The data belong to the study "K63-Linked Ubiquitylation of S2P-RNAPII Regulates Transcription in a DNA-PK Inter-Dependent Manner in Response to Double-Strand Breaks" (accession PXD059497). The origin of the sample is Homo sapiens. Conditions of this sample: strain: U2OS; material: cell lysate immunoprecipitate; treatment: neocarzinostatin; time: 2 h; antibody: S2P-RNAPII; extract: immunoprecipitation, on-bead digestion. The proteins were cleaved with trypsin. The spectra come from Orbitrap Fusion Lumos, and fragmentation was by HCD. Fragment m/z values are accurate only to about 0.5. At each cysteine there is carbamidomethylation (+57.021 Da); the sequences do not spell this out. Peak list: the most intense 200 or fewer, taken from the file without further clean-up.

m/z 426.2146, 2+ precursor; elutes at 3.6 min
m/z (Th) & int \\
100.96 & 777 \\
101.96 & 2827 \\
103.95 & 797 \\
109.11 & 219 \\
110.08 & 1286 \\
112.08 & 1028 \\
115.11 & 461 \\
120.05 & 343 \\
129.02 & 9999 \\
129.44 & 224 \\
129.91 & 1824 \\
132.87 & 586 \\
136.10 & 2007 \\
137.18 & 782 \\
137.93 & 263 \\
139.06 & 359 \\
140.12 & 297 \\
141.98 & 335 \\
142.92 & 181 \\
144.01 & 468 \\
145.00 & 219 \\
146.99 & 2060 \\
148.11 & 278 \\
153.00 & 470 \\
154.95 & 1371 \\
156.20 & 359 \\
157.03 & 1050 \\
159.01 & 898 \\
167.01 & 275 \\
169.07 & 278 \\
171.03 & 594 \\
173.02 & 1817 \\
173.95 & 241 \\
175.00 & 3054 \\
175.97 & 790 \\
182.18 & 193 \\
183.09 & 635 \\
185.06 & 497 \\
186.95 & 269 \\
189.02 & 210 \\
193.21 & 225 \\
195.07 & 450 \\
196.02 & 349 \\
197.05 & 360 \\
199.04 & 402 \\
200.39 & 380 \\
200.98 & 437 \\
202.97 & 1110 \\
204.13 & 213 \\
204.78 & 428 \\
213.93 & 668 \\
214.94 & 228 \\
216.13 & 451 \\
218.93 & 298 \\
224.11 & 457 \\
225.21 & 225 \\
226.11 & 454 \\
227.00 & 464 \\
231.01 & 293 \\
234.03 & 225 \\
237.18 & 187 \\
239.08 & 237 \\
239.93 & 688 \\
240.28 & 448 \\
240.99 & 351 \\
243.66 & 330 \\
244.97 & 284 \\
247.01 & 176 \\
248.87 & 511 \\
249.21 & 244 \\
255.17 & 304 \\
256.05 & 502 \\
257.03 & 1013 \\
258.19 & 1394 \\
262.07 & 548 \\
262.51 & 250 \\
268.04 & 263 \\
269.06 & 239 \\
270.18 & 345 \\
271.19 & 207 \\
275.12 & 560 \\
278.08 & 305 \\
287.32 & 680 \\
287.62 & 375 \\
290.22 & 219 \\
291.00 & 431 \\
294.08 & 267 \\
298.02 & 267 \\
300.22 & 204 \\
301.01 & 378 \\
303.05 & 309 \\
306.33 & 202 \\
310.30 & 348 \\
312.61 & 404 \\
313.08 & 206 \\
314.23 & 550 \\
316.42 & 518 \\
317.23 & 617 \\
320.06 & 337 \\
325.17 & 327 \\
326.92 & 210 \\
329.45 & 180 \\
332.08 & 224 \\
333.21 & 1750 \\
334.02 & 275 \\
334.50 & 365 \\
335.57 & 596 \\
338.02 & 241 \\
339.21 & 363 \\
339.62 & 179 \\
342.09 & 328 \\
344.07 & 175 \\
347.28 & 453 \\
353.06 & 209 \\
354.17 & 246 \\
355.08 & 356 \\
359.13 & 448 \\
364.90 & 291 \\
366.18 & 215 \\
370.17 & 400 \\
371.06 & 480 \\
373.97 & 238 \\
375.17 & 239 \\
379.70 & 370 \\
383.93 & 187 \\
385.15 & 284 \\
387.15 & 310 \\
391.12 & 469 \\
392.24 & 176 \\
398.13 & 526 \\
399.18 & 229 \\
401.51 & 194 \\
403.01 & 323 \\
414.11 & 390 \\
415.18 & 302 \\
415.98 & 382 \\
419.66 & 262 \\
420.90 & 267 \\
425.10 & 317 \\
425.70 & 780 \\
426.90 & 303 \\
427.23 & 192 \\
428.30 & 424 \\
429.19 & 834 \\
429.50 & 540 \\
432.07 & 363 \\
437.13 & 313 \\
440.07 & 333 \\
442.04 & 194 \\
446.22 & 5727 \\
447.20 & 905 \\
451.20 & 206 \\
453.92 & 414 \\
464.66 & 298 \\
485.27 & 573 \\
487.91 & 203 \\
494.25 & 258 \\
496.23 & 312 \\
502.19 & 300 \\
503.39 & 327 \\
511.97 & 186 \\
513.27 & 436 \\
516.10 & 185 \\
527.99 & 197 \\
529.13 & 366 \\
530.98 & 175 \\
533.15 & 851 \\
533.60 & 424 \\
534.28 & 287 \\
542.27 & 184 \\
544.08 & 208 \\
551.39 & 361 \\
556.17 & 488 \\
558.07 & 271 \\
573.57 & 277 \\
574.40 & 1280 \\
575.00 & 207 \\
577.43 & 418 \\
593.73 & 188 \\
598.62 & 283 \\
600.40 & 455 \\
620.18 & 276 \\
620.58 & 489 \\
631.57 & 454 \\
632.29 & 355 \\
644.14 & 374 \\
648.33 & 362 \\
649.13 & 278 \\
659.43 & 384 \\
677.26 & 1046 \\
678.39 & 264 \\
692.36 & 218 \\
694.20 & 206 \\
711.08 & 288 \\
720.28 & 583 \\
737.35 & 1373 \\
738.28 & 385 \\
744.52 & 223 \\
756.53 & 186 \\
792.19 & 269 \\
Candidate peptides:
1. SSGSSLASR (prob. 99%)
PTMs: none; Formula: C32H58N12O15; Calculated mass: 850.4145 Da; Intensity explained: 18%; Backbone bonds with an ion: 4 of 8; Organism: Homo sapiens; Stretches of unproven order: S1-S4, S8-R9
Fragment ions: y2 +SR = 262.07, y3 +A = 333.21, y4 +L = 446.22, y5 +S = 533.15, y4-NH3 = 429.19, y5-H2O++ = 258.19, a2 = 146.99, b2-H2O or y1-H2O = 157.03, b2 or y1 = 175.00, y7 or b8 = 677.26, y4 13C = 447.20